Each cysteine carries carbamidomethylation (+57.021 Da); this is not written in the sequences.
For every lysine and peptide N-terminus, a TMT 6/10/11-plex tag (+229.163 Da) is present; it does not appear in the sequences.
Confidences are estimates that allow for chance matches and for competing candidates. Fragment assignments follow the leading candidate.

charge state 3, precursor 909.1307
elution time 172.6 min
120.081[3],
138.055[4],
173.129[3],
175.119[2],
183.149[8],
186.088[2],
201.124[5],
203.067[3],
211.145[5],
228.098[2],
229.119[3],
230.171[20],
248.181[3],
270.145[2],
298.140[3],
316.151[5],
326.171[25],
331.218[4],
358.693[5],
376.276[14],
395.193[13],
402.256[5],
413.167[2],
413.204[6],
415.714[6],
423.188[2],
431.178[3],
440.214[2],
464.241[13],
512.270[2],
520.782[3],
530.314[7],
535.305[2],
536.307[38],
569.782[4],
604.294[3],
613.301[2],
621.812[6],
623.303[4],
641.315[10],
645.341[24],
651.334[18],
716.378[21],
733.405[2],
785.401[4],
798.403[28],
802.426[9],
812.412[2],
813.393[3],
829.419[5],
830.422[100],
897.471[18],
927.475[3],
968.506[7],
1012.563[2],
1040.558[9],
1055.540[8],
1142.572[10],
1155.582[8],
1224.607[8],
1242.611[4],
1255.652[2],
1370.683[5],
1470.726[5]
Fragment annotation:
376.276 y1 +K
536.307 y2 +C
651.334 y3 +D
326.171 y3++
798.403 y4 +F
897.471 y5 +V
968.506 y6 +A
1055.540 y7 +S
1142.572 y8 +S
1255.652 y9 +L
1370.683 y10 +D
331.218 b1 +T
402.256 b2 +A
530.314 b3 +Q
645.341 b4 +D
716.378 b5 +A
830.422 b6 +N
927.475 b7 +P
1040.558 b8 +L
1155.582 b9 +D
1242.611 b10 +S
1470.726 b12 +ID
812.412 b6-H2O
813.393 b6-NH3
1224.607 b10-H2O
802.426 a6
1012.563 a8
173.129 internal SI-CO
183.149 internal PL-CO
186.088 internal AN
201.124 internal SI
203.067 internal DS
211.145 internal PL
229.119 internal LD
298.140 internal LDS-H2O
316.151 internal LDS
413.204 internal PLDS
431.178 internal DSID
440.214 internal NPLD
641.315 internal PLDSID
120.081 imm(F)
230.171 tag ion
Assignment: TAQDANPLDSIDLSSAVFDCK
Confidence: 0.99
Other candidates: none close
Mods: only the fixed ones | Formula: C111[13C]8H191N27[15N]2O41S | Precursor error: +0.8 ppm | Intensity explained: 84% | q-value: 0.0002 | From protein: TBC1 domain family member 2A (TBC1D2, Q9BYX2) | Protein positions: 83-103 | Residues the ladder does not order: none

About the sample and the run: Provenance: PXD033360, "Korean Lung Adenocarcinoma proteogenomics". Material from Homo sapiens was analysed. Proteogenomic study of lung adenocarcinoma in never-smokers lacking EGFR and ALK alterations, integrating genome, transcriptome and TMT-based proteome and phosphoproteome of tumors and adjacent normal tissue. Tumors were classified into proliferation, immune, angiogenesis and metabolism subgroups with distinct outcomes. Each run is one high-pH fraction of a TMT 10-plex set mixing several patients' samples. Conditions of this sample: material: lung tissue; clinical group: never-smoker lung adenocarcinoma without EGFR or ALK alteration; extract: tryptic peptides, high-pH reversed-phase fraction, global proteome; fraction: 10. Digest: trypsin. The measurements used Q Exactive as the mass spectrometer and HCD for fragmentation.